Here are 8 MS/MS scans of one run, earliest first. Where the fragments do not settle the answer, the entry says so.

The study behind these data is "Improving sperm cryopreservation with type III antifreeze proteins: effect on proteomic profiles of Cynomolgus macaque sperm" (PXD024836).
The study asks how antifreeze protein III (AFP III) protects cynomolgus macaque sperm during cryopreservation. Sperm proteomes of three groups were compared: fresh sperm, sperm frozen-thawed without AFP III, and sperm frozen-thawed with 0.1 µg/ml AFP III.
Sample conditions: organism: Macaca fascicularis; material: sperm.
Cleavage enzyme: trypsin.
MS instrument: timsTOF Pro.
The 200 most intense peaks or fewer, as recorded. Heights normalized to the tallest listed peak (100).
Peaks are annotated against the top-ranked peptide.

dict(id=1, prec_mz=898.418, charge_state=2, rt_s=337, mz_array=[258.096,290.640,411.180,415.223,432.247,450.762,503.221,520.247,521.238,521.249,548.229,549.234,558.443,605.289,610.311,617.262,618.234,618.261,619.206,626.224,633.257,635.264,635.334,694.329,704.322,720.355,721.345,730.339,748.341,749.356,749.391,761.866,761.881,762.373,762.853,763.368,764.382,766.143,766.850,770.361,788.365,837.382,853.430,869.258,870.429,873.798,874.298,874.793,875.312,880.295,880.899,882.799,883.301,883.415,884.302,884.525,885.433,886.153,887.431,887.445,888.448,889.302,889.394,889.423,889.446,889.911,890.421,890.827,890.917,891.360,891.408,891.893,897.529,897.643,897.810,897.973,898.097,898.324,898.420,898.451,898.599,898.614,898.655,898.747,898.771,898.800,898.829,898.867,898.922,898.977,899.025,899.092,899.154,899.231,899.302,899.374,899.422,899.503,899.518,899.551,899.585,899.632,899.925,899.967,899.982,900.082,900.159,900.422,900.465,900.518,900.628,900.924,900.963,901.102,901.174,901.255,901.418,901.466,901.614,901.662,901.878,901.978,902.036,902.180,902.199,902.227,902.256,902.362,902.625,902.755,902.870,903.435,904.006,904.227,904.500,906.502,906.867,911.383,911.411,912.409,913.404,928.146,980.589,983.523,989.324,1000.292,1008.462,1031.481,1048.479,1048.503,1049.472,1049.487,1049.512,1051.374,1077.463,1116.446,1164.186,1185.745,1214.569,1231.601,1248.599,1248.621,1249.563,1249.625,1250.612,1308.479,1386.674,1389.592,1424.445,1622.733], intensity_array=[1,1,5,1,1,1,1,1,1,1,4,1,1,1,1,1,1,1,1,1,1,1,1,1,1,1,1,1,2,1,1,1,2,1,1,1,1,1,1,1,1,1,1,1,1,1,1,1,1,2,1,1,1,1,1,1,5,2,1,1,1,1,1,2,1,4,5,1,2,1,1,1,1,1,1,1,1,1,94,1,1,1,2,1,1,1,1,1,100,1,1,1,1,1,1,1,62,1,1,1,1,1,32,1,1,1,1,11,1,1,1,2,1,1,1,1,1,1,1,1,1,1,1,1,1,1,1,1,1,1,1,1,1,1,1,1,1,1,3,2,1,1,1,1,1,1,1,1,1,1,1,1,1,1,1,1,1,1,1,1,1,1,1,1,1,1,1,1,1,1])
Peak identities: 898.420 p^2, 411.180 b3, 885.433 y8, 889.911 p-NH3^2, 548.229 b4, 911.411 b7, 748.341 b6, 889.423 p-H2O^2, 912.409 b7 iso1, 730.339 b6-H2O, 762.373 y13^2 iso1, 549.234 b4 iso1, 635.264 b5, 1049.512 y9 iso1, 415.223 y3-NH3, 1031.481 y9-NH3, 1048.503 y9, 432.247 y3, 883.415 a7, 761.866 y13^2, 720.355 a6, 770.361 y7-H2O, 617.262 b5-H2O, 1008.462 b8, 1231.601 y11-NH3, 618.261 b5-H2O iso1, 1248.621 y11, 1249.625 y11 iso1, 1249.563 b11
What it could be:
#1 C[Carbamidomethyl]LHHSIYPSPGN[Deamidated]KER - secure, 98%

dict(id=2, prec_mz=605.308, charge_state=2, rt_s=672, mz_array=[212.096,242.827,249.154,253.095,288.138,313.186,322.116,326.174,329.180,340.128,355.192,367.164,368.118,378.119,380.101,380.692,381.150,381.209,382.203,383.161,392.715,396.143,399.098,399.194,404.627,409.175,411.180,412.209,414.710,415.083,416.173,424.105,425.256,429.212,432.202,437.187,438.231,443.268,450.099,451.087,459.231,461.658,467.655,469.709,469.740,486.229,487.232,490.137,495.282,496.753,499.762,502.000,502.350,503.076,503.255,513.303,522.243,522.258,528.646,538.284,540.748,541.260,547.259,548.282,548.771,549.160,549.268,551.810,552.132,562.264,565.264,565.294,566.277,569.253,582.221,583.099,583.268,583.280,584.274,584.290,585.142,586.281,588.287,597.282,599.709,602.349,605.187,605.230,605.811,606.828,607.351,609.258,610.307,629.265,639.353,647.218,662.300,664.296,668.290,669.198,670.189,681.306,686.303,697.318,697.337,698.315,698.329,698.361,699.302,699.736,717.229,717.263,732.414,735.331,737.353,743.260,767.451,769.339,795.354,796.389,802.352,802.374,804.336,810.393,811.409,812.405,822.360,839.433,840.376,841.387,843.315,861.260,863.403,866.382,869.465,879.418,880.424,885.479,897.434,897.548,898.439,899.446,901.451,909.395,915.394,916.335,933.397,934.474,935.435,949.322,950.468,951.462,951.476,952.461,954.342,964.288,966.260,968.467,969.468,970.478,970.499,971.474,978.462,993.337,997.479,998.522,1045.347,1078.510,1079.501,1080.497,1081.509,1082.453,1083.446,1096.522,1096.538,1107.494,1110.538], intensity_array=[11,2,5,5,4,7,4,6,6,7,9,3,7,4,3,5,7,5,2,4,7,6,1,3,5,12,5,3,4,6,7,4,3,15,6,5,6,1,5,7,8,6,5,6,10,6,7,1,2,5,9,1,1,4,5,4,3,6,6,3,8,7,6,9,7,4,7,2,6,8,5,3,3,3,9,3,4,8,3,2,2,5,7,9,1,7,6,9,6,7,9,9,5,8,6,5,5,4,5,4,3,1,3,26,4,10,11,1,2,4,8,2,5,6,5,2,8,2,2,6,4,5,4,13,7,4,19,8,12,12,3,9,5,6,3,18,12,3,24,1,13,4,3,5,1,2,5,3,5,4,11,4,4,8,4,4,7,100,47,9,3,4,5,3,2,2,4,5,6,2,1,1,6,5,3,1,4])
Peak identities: 968.467 y9, 969.468 y9 iso1, 697.318 y6, 897.434 y8, 879.418 y8-H2O, 898.439 y8 iso1, 810.393 y7, 880.424 y8-H2O iso1, 950.468 y9-H2O, 698.315 y6 iso1, 970.478 y9 iso2, 583.280 y5, 548.771 y10^2, 549.268 y10^2 iso1, 313.186 b3, 1079.501 y10-NH3, 486.229 y4, 1096.522 y10, 610.307 b6-NH3, 565.264 y5-H2O, 1078.510 y10-H2O, 899.446 y8 iso2, 513.303 b5, 971.474 y9 iso3, 951.476 y9-H2O iso1, 399.194 y3, 382.203 b4-H2O, 495.282 b5-H2O, 1080.497 y10-NH3 iso1, 1081.509 y10-NH3 iso2
What it could be:
#1 IQASLNPSDHK - secure, 99%

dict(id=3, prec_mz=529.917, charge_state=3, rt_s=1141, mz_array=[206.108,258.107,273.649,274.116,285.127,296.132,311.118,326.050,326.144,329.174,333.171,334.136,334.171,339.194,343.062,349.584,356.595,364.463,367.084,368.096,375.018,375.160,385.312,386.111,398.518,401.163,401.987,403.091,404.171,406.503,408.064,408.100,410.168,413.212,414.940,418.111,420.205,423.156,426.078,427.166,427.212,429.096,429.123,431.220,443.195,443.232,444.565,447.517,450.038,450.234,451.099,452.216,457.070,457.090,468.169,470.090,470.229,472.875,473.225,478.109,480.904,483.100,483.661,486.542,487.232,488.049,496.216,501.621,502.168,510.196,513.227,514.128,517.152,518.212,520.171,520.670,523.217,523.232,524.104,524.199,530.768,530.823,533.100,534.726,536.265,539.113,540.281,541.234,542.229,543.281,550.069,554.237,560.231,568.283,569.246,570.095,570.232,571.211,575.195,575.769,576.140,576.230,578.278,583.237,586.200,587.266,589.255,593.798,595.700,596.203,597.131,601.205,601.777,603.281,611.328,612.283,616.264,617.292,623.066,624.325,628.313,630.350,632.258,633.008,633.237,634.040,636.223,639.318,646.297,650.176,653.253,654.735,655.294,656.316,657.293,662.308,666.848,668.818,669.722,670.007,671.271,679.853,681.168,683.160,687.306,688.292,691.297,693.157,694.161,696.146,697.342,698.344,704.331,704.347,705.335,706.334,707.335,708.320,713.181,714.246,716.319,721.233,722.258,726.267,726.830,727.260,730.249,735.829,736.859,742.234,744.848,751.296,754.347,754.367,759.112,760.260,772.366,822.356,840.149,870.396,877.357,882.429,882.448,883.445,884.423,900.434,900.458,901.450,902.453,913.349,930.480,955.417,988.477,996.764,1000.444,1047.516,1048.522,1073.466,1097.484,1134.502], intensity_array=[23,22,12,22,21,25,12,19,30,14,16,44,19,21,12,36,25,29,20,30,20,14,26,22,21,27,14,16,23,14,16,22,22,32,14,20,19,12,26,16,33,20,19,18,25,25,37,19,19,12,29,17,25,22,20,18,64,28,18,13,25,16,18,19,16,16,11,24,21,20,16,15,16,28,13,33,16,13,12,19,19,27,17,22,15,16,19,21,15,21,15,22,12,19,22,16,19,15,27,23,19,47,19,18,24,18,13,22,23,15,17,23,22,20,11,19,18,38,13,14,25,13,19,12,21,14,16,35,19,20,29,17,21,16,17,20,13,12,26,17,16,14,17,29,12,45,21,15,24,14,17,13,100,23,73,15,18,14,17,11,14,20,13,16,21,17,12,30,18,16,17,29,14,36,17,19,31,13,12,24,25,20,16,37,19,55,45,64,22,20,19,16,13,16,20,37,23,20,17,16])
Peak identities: 704.331 y6, 705.335 y6 iso1, 470.229 y4, 688.292 b6, 900.458 y8, 617.292 y5, 883.445 y8-NH3, 1047.516 y9, 404.171 b4, 1048.522 y9 iso1, 541.234 b5, 655.294 b12-NH3^2, 882.429 y8-H2O, 884.423 b8, 524.199 b5-NH3, 452.216 y4-H2O, 333.171 y3, 671.271 b6-NH3, 523.217 b5-H2O, 706.334 y6 iso2, 687.306 y6-NH3
What it could be:
#1 TNTSHFPVSFHADK - uncertain, 50%
#2 other - uncertain, 50%

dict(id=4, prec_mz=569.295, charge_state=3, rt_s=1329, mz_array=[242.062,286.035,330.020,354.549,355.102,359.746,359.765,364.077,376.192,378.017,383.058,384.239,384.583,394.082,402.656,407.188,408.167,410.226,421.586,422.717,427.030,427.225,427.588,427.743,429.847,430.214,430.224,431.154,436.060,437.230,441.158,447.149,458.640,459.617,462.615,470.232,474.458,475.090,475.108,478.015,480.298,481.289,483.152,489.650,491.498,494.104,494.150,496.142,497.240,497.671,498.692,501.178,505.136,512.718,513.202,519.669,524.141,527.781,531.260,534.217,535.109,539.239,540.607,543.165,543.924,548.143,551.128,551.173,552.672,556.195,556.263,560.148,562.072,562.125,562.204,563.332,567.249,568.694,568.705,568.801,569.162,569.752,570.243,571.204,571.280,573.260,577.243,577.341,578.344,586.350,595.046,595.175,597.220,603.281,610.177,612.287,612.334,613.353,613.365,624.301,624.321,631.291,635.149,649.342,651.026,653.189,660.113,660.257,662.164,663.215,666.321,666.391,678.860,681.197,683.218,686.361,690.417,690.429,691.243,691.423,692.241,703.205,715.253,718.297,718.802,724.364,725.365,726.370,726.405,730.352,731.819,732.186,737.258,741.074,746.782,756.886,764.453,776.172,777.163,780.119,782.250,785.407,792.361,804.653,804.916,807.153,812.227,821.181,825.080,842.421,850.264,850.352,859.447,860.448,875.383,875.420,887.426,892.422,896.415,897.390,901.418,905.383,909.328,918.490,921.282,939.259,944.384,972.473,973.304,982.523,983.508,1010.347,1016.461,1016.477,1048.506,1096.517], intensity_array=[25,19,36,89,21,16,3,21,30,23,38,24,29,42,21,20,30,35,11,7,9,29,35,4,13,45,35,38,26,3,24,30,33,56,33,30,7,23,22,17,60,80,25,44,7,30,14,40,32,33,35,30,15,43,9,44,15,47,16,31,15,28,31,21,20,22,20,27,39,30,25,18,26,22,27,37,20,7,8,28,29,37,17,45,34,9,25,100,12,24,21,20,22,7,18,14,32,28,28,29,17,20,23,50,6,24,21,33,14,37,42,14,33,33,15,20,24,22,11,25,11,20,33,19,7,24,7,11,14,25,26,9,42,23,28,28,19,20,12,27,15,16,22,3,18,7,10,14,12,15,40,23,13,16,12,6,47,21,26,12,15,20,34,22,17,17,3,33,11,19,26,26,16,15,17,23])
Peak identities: 577.341 y5, 481.289 b4, 480.298 y4, 887.426 b7, 724.364 b6, 384.239 b3, 690.429 y6, 982.523 y8, 1016.477 b8, 859.447 a7, 578.344 y5 iso1, 725.365 b6 iso1
What it could be:
#1 LNRPENYELPPVHK - uncertain, 40%
#2 other - uncertain, 60%

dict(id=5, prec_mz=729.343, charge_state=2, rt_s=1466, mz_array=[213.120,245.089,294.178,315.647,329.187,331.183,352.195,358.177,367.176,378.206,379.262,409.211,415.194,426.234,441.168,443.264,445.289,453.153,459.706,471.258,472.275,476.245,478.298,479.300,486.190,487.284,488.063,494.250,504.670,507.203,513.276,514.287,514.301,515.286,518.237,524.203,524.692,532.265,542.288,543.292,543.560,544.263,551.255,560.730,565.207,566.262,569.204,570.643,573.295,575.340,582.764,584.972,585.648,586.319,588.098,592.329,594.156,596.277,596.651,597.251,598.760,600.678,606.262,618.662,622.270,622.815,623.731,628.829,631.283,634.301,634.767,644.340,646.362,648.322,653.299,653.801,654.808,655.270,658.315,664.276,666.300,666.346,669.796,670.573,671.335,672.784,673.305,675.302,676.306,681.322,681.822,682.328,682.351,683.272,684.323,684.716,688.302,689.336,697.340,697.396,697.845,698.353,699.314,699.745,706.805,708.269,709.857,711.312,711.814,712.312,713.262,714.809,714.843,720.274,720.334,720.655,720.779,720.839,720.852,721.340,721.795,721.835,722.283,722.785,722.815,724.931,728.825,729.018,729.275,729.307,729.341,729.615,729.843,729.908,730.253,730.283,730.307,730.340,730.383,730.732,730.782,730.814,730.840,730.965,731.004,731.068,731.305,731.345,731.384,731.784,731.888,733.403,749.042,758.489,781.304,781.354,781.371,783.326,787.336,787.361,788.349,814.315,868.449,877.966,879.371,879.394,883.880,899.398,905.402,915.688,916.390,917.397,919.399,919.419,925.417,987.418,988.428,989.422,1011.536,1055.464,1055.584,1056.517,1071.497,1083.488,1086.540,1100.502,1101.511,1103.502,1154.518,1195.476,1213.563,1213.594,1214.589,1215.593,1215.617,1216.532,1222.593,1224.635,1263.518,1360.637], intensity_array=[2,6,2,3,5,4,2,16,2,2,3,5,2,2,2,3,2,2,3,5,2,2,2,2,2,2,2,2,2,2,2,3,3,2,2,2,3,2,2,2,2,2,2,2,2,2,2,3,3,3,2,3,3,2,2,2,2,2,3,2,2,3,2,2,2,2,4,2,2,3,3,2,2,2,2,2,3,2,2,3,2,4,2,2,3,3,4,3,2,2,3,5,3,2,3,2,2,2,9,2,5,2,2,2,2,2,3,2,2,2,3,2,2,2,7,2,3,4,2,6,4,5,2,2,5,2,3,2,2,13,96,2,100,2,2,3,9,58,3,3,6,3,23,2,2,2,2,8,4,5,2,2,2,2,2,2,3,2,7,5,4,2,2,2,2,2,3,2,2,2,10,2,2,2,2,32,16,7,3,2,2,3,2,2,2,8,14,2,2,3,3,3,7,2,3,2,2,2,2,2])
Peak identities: 729.843 p^2 iso1, 729.341 p^2, 987.418 y9, 358.177 b3, 988.428 y9 iso1, 916.390 y8, 697.340 p-CH4SO^2, 1100.502 y10, 720.334 p-H2O^2, 721.340 p-H2O^2 iso2, 245.089 b2, 329.187 y3, 471.258 b4, 409.211 y4-NH3, 787.361 y7, 697.845 p-CH4SO^2 iso1, 673.305 y6, 720.839 p-H2O^2 iso1, 671.335 b6, 443.264 a4, 514.301 a5, 1213.594 y11, 513.276 y5, 294.178 b3-CH4SO, 698.353 p-CH4SO^2 iso2, 917.397 y8 iso1, 1083.488 y10-NH3, 1360.637 y12, 478.298 b5-CH4SO, 542.288 b5
What it could be:
#1 PM[Oxidation]LLAENC[Carbamidomethyl]SPGPR - secure, 99%

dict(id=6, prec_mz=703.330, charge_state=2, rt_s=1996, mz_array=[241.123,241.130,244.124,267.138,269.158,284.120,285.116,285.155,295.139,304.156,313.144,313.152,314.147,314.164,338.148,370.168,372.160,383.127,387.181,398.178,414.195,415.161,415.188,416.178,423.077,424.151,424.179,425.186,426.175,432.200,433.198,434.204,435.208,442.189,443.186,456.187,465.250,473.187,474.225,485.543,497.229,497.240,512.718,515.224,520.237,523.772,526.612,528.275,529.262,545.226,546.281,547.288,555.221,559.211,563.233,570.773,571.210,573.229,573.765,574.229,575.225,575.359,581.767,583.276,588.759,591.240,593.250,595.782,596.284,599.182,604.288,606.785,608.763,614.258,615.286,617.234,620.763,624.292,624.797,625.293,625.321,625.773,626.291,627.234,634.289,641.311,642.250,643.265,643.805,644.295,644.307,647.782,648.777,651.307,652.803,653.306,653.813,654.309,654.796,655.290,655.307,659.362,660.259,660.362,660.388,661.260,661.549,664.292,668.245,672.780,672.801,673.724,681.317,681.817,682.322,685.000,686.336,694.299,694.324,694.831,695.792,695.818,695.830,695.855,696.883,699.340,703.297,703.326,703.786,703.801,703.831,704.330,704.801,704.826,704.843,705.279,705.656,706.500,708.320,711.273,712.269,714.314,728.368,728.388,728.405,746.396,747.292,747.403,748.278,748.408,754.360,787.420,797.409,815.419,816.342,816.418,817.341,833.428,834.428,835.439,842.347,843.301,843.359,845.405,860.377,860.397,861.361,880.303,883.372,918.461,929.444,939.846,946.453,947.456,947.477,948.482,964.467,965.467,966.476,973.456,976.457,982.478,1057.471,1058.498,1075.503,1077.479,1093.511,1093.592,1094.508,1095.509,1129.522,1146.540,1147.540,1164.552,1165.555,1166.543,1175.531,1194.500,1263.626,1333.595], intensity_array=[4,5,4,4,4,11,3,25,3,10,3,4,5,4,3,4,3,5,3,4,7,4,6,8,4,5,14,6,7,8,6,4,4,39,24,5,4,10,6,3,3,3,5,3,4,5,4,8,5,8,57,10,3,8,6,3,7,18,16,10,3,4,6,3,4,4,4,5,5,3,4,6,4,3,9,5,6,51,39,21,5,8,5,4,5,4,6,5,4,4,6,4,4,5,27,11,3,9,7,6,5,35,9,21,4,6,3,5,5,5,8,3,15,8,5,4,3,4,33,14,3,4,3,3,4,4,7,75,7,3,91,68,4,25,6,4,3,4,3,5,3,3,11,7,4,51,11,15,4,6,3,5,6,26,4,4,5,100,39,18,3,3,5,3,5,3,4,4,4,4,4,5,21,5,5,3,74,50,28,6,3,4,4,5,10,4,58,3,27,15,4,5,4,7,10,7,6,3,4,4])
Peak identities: 833.428 y7, 703.831 p^2 iso1, 703.326 p^2, 964.467 y8, 704.330 p^2 iso2, 1093.511 y9, 546.281 y4, 624.292 y11^2, 746.396 y6, 965.467 y8 iso1, 834.428 y7 iso1, 624.797 y11^2 iso1, 442.189 b5, 659.362 y5, 694.324 p-H2O^2, 966.476 y8 iso2, 652.803 y12^2, 1094.508 y9 iso1, 815.419 y7-H2O, 285.155 a4, 704.826 p^2 iso3, 625.293 y11^2 iso2, 946.453 y8-H2O, 660.362 y5 iso1, 573.229 b6, 573.765 y10-H2O^2, 747.403 y6 iso1, 1095.509 y9 iso2, 694.831 p-H2O^2 iso1, 424.179 b5-H2O, 284.120 internal T[Dehydrated]AE, 747.292 b8, 653.306 y12^2 iso1, 574.229 b6 iso1, 304.156 y2, 547.288 y4 iso1, 1075.503 y9-H2O, 660.259 b7, 615.286 y11-H2O^2, 528.275 y4-H2O, 416.178 y3-NH3, 414.195 a5, 1164.552 y10, 728.388 y6-H2O, 415.188 y3-H2O, 474.225 y8-NH3^2, 973.456 b10, 661.260 b7 iso1, 644.307 y12-H2O^2 iso1, 642.250 b7-H2O, 425.186 b5-H2O iso1, 748.408 y6 iso2, 947.456 y8-H2O iso1, 1146.540 y10-H2O, 529.262 y4-NH3, 860.377 b9, 1147.540 y10-H2O iso1, 643.805 y12-H2O^2, 816.418 y7-H2O iso1, 644.295 y12-NH3^2, 415.161 internal T[Dehydrated]AEM, 313.144 b4, 555.221 b6-H2O, 653.813 y12^2 iso2, 295.139 b4-H2O
What it could be:
#1 TGT[Dehydrated]AEMSSILEER - favoured, 75%
#2 T[Dehydrated]GTAEMSSILEER - outside chance, 10%
#3 other - outside chance, 15%

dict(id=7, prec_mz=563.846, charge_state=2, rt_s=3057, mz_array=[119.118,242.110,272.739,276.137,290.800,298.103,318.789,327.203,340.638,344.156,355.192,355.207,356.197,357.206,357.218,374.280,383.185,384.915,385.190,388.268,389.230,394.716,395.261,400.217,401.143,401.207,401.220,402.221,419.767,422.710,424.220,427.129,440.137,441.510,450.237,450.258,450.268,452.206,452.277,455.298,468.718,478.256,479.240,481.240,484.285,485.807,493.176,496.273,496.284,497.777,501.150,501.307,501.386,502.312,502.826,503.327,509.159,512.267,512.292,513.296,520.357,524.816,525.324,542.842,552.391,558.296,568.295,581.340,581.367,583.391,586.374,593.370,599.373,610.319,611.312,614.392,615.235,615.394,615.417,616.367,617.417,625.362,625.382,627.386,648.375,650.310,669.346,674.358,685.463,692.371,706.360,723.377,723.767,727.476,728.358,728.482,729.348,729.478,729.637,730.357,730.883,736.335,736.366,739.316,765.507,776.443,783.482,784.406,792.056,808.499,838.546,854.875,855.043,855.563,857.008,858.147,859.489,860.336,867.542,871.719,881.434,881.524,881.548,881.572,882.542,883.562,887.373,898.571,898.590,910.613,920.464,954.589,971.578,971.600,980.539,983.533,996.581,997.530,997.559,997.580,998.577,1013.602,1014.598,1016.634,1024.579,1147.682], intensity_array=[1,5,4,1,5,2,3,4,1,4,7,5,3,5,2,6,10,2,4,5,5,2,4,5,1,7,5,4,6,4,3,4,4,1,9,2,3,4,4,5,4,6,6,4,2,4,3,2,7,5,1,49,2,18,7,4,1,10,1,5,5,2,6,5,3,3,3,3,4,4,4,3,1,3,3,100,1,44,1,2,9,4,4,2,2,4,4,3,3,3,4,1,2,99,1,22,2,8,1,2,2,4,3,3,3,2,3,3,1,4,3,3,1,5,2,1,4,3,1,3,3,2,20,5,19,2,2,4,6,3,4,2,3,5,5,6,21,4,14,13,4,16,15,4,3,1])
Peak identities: 614.392 y5, 727.476 y6, 501.307 y4, 615.394 y5 iso1, 728.482 y6 iso1, 996.581 y8-NH3, 881.548 y7-NH3, 502.312 y4 iso1, 1013.602 y8, 1014.598 y8 iso1, 997.580 y8-NH3 iso1, 383.185 b3-NH3, 496.284 b4-NH3, 898.590 y7, 400.217 b3, 513.296 b4, 998.577 y8-NH3 iso2, 484.285 y4-NH3
What it could be:
#1 LDK[Carbamyl]LLNLVR - probable, 90%

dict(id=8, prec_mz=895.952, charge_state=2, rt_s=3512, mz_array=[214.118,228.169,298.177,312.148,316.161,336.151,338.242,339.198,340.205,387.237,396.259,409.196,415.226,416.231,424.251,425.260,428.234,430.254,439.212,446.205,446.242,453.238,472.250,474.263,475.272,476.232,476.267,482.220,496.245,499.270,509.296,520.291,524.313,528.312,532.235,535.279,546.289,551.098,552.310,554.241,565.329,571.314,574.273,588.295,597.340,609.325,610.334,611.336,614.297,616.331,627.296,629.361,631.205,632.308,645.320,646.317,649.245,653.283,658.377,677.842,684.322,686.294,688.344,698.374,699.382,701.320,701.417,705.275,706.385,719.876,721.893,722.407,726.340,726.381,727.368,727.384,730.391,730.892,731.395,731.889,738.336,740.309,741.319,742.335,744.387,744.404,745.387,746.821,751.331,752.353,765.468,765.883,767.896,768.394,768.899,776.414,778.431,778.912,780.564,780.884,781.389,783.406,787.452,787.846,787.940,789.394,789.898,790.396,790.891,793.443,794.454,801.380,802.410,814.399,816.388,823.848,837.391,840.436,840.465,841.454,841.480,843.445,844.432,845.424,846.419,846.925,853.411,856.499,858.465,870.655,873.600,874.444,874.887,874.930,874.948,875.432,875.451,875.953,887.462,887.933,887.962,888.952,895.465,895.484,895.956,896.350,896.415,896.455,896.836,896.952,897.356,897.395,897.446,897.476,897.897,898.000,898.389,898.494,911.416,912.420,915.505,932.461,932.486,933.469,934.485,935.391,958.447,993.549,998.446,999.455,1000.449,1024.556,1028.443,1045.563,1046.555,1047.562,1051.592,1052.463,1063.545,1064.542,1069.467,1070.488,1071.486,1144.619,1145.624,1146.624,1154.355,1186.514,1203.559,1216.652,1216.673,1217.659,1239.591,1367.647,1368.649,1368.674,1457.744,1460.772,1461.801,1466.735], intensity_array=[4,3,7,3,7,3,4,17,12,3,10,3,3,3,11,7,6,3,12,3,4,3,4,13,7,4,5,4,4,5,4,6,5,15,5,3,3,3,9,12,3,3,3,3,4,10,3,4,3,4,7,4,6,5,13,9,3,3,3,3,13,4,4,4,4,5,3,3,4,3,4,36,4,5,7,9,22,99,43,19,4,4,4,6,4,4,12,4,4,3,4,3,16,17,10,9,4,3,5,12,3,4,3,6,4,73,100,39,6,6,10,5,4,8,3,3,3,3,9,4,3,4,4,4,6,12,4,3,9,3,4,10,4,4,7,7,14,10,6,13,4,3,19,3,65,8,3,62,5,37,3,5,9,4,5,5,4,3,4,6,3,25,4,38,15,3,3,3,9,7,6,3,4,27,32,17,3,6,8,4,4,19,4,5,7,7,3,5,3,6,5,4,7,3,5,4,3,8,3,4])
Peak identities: 789.898 y13^2 iso1, 789.394 y13^2, 790.396 y13^2 iso2, 722.407 b7, 339.198 internal PIQ, 684.322 y11^2, 780.884 y13-NH3^2, 846.925 y14^2 iso1, 554.241 y4, 439.212 y3, 424.251 b4, 396.259 a4, 609.325 b6, 776.414 b8-NH3, 998.446 y7, 552.310 b5, 814.399 b14-NH3^2, 999.455 y7 iso1, 1239.591 y10, 846.419 y14^2, 1052.463 y8-NH3, 793.443 b8, 524.313 a5, 214.118 b2, 740.309 y5, 911.416 y6, 1069.467 y8, 453.238 internal NPIQ, 781.389 y13-NH3^2 iso1, 535.279 b5-NH3, 1051.592 b10, 1367.647 y11
What it could be:
#1 VNPIQGLASK[Carbamyl]WDYEK - probable, 85%
#2 other - outside chance, 15%